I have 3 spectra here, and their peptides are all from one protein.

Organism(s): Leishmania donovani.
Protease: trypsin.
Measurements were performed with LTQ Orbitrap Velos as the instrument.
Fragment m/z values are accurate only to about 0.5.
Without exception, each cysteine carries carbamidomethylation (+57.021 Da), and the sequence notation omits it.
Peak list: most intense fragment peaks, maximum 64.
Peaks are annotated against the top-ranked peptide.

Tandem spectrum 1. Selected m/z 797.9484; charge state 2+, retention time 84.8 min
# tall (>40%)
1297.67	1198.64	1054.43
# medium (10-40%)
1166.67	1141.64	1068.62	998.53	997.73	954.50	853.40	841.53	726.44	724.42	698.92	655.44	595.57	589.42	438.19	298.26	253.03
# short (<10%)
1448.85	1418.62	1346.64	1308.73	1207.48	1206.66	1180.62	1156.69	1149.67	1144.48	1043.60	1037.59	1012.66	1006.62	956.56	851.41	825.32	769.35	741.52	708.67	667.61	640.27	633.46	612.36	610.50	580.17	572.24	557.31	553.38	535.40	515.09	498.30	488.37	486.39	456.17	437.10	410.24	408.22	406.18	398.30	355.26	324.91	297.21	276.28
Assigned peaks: y2+ = 276.28, y4+ = 488.37, y5+ = 589.42, y6+ = 726.44, y7+ = 841.53, y9+ = 997.73, y10+ = 1054.43, y11+ = 1141.64, y12+ = 1198.64, y13+ = 1297.67, y14++ = 698.92, b3+ = 298.26, b8+ = 655.44, b11+ = 1006.62, b13+ = 1206.66, b15+ = 1448.85, y10-NH3+ = 1037.59, y12-H2O+ = 1180.62, b10-H2O+ = 851.41
Matches:
* VVVVGSGGVDHTVLEK	0.99

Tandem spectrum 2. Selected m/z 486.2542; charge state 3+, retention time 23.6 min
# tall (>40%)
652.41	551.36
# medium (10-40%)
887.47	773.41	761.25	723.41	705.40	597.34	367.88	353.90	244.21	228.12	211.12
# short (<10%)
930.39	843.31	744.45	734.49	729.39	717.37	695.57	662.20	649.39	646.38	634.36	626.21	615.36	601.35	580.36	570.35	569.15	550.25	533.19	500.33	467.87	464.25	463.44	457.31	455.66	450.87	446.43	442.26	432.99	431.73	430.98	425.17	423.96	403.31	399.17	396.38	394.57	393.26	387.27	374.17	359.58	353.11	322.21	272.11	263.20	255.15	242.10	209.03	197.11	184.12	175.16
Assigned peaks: y1+ = 175.16, y2+ = 322.21, y3+ = 393.26, y4+ = 464.25, y5+ = 551.36, y6+ = 652.41, y7+ = 723.41, y12++ = 615.36, b2+ = 228.12, b4+ = 396.38, b6+ = 597.34, b7+ = 734.49, b7++ = 367.88, b8++ = 403.31, y6-H2O+ = 634.36, y7-H2O+ = 705.40, b2-NH3+ = 211.12
Matches:
* ARPASNHATSAAFR	0.99

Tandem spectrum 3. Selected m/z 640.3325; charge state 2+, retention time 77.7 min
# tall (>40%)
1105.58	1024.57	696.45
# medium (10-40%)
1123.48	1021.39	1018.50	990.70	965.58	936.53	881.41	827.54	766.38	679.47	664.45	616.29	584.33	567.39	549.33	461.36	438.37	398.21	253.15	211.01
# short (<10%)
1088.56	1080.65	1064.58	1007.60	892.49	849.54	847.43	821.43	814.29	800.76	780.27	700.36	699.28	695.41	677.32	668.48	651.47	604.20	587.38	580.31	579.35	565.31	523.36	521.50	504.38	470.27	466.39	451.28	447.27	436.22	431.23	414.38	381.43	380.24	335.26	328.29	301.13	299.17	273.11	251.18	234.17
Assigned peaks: y4+ = 584.33, y8+ = 1024.57, y9+ = 1123.48, b4+ = 466.39, b5+ = 567.39, b6+ = 696.45, b7+ = 827.54, b8+ = 990.70, b9+ = 1105.58, y2-NH3+ = 273.11, y3-NH3+ = 436.22, y5-H2O+ = 695.41, y8-NH3+ = 1007.60, b3-H2O+ = 335.26, b5-H2O+ = 549.33, b6-NH3+ = 679.47, b9-NH3+ = 1088.56, a4+ = 438.37, a6+ = 668.48
Matches:
* RVPLTEMYDR	0.99

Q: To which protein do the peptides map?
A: Insulinase (Peptidase M16) family protein (CGC20_0335, A0A3S7X938).

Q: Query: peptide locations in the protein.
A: ARPASNHATSAAFR (12-25), VVVVGSGGVDHTVLEK (218-233), RVPLTEMYDR (433-442).

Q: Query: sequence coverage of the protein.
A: 40 of 490 amino acid residues (8%).